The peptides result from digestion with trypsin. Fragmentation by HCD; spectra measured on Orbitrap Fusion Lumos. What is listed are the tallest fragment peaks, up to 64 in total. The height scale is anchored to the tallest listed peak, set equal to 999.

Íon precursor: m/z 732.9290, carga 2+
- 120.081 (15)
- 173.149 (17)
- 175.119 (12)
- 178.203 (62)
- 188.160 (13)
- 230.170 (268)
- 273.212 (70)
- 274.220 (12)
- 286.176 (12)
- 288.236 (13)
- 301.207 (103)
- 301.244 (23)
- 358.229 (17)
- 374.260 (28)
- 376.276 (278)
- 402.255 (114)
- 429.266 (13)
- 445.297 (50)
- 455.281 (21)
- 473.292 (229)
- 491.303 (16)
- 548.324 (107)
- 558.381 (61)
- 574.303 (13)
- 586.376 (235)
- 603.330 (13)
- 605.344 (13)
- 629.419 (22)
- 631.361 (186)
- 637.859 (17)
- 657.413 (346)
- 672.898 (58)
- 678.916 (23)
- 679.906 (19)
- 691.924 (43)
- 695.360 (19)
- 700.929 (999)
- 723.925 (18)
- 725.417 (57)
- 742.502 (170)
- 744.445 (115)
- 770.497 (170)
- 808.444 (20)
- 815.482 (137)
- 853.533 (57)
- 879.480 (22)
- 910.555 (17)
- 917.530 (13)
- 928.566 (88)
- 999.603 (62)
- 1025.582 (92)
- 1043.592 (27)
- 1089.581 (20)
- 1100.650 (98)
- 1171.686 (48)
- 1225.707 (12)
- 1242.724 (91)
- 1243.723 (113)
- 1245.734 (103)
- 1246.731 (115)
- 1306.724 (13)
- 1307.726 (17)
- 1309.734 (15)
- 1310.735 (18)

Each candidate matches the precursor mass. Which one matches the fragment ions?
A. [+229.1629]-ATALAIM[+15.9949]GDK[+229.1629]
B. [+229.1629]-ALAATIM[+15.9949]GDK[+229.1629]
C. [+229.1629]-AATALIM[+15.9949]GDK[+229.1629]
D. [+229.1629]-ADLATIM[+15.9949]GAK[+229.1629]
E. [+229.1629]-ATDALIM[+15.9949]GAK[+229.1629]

A
Count the b and y ions that match: 14 for A, 10 for B, 11 for C, 3 for D and 4 for E.

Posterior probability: 99%
Peak identities: 230.170 -> cleaved tag | 273.212 -> a1 | 286.176 -> int. TAL | 301.207 -> b1 | 374.260 -> a2 | 376.276 -> y1 | 402.255 -> b2 | 445.297 -> a3 | 455.281 -> b3-H2O | 473.292 -> b3 | 491.303 -> y2 | 548.324 -> y3 | 558.381 -> a4 | 586.376 -> b4 | 629.419 -> a5 | 631.361 -> y4-CH4SO | 657.413 -> b5 | 695.360 -> y4 | 700.929 -> parent-CH4SO(2+) | 723.925 -> parent-H2O(2+) | 742.502 -> a6 | 744.445 -> y5-CH4SO | 770.497 -> b6 | 808.444 -> y5 | 815.482 -> y6-CH4SO | 853.533 -> b7-CH4SO | 879.480 -> y6 | 910.555 -> b8-CH4SO | 917.530 -> b7 | 928.566 -> y7-CH4SO | 999.603 -> y8-CH4SO | 1025.582 -> b9-CH4SO | 1089.581 -> b9 | 1100.650 -> y9-CH4SO